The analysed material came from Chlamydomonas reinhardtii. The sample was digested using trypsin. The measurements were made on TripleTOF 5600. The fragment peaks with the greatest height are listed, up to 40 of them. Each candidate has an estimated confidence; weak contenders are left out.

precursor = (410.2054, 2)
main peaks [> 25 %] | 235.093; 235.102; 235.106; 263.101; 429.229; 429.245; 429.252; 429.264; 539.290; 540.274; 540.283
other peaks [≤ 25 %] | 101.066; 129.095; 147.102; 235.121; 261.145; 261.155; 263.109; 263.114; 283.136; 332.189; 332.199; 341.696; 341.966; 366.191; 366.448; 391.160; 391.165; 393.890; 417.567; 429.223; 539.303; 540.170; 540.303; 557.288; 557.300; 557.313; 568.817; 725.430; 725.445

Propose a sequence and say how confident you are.
#1 DFQPANK - 95%

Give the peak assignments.
  429.245 y4
  235.106 a2
  263.101 b2
  540.274 y5-NH3
  391.160 b3
  557.300 y5
  261.155 y2
  332.189 y3

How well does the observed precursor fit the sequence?
The error is +4.9 ppm, given a calculated m/z of 410.2034.

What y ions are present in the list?
y2, y3, y4 and y5.

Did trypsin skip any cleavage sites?
It has none.

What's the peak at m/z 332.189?
The identity of the m/z 332.189 peak is y3: the last 3 residues (ANK), charge 1+.